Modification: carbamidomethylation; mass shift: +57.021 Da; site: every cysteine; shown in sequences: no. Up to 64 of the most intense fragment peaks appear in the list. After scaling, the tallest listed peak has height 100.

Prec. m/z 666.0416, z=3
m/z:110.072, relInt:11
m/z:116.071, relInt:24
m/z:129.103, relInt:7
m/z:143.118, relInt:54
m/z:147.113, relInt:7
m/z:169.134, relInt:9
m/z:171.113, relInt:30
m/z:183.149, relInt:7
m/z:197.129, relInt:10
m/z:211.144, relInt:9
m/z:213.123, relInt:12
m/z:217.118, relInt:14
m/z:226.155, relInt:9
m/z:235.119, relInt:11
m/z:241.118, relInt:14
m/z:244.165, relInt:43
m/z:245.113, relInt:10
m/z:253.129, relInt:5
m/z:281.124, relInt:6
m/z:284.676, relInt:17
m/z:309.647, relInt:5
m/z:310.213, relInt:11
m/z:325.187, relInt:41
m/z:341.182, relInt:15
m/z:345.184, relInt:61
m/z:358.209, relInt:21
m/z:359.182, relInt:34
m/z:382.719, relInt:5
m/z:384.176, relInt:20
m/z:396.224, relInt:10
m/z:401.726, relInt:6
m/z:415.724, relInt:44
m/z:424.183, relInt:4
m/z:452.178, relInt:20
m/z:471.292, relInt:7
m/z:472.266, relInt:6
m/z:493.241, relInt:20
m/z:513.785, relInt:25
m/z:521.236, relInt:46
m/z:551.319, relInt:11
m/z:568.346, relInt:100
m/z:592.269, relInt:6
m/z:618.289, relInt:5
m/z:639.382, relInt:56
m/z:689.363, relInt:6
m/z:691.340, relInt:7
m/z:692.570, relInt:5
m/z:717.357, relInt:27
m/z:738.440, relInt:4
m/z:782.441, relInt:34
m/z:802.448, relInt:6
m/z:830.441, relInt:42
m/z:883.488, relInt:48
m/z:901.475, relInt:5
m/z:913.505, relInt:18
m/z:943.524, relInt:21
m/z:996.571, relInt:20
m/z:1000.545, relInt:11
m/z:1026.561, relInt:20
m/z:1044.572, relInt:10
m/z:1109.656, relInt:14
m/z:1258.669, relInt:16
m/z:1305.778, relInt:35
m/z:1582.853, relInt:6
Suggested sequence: IAPE(me)EHPVLLTE(me)APLNPK, 45%; else IAPEE(me)HPVLLTE(me)APLNPK, 40%
These differ only in where the modification sits.
Precursor neutral mass: 1995.103 Da
Labelled peaks, taking the likeliest candidate:
110.072	immonium H
129.103	y1-H2O+
147.113	y1+
226.155	y2-H2O+
244.165	y2+
284.676	y5++
310.213	internal PVL
325.187	internal PLN
341.182	y3-NH3+
358.209	y3+
382.719	y7-H2O++
396.224	internal APLN
471.292	y4+
551.319	y5-NH3+
568.346	y5+
639.382	y6+
691.340	b6+
782.441	y7+
883.488	y8+
996.571	y9+
1000.545	b9+
1109.656	y10+
1305.778	y12+

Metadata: For digestion, trypsin was used. The data come from Orbitrap Exploris 240.